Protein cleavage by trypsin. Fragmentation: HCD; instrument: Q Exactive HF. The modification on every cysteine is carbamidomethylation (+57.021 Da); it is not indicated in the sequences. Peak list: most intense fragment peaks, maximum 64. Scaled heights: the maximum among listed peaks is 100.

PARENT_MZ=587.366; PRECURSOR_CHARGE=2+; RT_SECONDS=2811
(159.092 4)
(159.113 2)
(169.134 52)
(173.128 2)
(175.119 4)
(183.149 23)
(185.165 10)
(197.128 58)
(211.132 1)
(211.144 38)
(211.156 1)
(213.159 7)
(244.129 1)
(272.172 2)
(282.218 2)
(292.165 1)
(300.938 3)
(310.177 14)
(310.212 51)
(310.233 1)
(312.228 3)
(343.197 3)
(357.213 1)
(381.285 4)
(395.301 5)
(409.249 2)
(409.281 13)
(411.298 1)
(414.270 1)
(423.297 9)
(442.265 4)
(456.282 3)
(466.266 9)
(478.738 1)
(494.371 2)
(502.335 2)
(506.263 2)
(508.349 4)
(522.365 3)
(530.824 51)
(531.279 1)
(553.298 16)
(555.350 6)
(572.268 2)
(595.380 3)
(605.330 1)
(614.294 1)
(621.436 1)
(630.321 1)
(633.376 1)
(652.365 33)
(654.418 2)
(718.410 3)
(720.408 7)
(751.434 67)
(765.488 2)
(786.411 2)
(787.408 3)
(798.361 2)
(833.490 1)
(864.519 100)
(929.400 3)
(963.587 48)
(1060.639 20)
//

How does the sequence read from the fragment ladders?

Precursor m/z 587.366 at 2+ works out to 1172.717 Da neutral mass.

y ladder as read from the C-terminus, with water plus a proton (19.018) as the base:
y2 310.177: +291.159 = possibly K + Y (order not shown)
y3 409.249: +99.072 = V
y4 466.266: +57.017 = G
y5 553.298: +87.032 = S
y6 652.365: +99.067 = V
y7 751.434: +99.069 = V
y8 864.519: +113.085 = L/I
y9 963.587: +99.068 = V
y10 1060.639: +97.052 = P
Step from the last y ion to MH+: 113.09 = L/I

The b ions, taken from the N-terminus, build up from a proton (1.007):
b2 211.144: +210.137 = possibly L/I + P (order not shown)
b3 310.212: +99.068 = V
b4 423.297: +113.085 = L/I
b5 522.365: +99.068 = V
b6 621.436: +99.071 = V
b8 765.488: +144.052 = possibly G + S (order not shown)
From the final b ion to the full peptide (MH+, water subtracted): 390.23 = an unresolved gap

Putting the steps together: LPVLVVSGV(291.159 Da). This is not a full sequence. L stands for leucine or isoleucine, which have the same mass.

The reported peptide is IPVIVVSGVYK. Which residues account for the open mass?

- YK: calculated 291.158, observed 291.159
Whole peptide: calculated 1172.717 Da, measured 1172.717.

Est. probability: 99%
Identified fragments:
internal-PV-CO 169.134
a2 183.149
internal-VI-CO 185.165
internal-PV 197.128
b2 211.144
internal-VI 213.159
internal-VSG 244.129
a3 282.218
y2-H2O 292.165
y2 310.177
b3 310.212
internal-VIV 312.228
internal-VVSG 343.197
a4 395.301
y3 409.249
internal-PVIV 409.281
internal-VIVV 411.298
b4 423.297
y4 466.266
a5 494.371
internal-PVIVV 508.349
b5 522.365
y10++ 530.824
y5 553.298
internal-PVIVVS 595.380
b6 621.436
y6 652.365
y7 751.434
b8 765.488
y8 864.519
y9 963.587
y10 1060.639